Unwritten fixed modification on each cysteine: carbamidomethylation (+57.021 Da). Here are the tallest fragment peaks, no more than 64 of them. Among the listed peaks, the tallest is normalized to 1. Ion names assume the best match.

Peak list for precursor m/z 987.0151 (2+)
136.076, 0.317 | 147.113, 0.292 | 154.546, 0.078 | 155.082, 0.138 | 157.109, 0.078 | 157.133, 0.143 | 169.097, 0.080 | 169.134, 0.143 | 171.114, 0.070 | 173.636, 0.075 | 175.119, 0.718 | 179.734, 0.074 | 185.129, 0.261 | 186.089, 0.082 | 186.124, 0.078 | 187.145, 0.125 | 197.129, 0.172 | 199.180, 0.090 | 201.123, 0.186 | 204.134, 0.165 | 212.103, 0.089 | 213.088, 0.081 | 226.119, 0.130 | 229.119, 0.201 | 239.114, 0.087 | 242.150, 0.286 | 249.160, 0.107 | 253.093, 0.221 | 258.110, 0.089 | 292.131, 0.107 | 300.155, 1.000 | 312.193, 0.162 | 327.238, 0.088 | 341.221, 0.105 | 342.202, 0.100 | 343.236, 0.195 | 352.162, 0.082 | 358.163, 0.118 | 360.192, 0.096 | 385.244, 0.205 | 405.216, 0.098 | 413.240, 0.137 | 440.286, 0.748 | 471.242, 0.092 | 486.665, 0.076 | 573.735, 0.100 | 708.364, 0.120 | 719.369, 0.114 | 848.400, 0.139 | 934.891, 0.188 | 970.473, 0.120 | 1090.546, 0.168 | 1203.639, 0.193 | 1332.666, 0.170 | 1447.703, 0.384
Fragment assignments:
  157.11 y1-H2O
  157.13 a2
  175.12 y1
  185.13 b2
  300.16 b3
  342.20 DLI internal
  358.16 IDE internal
  385.24 a4
  413.24 b4
  471.24 LIDE internal
  719.37 y6
  1090.55 y9
  1203.64 y10
  1332.67 y11
  1447.70 y12
Peptide call: LADLIDEINKEQTSLDR
Assignment confidence: firm
Competing matches: nothing close
Elemental formula: C83H141N23O32; Error: +2.2 ppm; Cleavages seen: 9 of 16; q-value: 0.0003; Neutral mass: 1972.016 Da; Termini: one end was not made by the enzyme; Order not shown by the fragments: L1-A2, N9-E11, Q12-D16

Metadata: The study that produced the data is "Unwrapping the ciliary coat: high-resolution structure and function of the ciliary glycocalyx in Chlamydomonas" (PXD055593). The sample comes from Chlamydomonas reinhardtii. Sample conditions: strain: M32; genotype: wild type; material: isolated cilia. Proteins were cut into peptides with trypsin. The measurements used Q Exactive HF as the mass spectrometer and HCD for fragmentation.